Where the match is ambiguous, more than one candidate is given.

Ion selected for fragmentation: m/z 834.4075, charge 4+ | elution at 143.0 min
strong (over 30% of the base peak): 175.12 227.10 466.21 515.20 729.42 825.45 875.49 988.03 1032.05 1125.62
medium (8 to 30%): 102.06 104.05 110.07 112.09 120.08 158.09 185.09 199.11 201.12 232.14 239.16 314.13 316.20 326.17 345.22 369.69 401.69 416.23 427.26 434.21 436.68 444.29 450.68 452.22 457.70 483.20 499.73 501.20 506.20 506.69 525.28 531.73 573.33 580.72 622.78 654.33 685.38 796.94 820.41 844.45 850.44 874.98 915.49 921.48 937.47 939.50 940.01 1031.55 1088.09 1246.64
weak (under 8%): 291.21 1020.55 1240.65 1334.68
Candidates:
1. (itraq4)-RGS(ph)M(ox)NNEMLSPEVGPVRDPLADGVEVLGR (99%)
Modifications: an iTRAQ 4-plex tag on the N-terminus, phosphorylation on S3 and oxidation on M4 | Elemental formula: C133[13C]3H229N41[15N]O49PS2 | Monoisotopic mass: 3333.5969 Da | Error: +1.2 ppm | Bond coverage: 21 of 28 | Order not shown by the fragments: R1-S3, M4-N5, P15-R17, P19-L20, G23-V24
Peak annotations:
m/z 515.20: b7(2+)
m/z 729.42: y7
m/z 988.03: y19(2+)
m/z 466.21: b7-98(2+)
m/z 1125.62: y11
m/z 1032.05: y20(2+)+i
m/z 875.49: y17(2+)+i
m/z 825.45: y16(2+)
m/z 227.10: int(PE)
m/z 175.12: y1
m/z 450.68: b6(2+)
m/z 874.98: y17(2+)
m/z 580.72: b8(2+)
m/z 444.29: y4
m/z 199.11: int(PE-28)
m/z 1031.55: y20(2+)
m/z 401.69: b6-98(2+)
m/z 506.69: b7-17(2+)
m/z 531.73: b8-98(2+)
m/z 1088.09: y21(2+)
m/z 850.44: y24(3+)
m/z 232.14: y2
m/z 314.13: int(SPE)
m/z 573.33: y5
m/z 104.05: immonium M
m/z 796.94: y15(2+)
m/z 939.50: y18(2+)
m/z 844.45: y8
m/z 427.26: b3-98
m/z 102.06: immonium E
m/z 185.09: int(SP)
m/z 326.17: int(PEV)
m/z 201.12: int(LS)
m/z 345.22: y3
m/z 915.49: y9
m/z 112.09: immonium R-17
m/z 937.47: y26(3+)
m/z 158.09: y1-17
m/z 506.20: b7-18(2+)
m/z 1240.65: y12

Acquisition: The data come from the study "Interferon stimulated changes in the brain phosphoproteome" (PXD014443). The material is from Mus musculus. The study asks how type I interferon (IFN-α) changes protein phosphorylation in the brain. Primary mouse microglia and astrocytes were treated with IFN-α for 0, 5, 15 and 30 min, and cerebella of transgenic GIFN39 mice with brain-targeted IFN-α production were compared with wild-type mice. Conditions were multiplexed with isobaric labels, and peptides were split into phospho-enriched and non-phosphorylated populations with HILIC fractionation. Conditions of this sample: material: primary astrocytes; extract: singly phosphorylated peptides; fraction: 2. The digestion used trypsin. The peptides were measured on Q Exactive.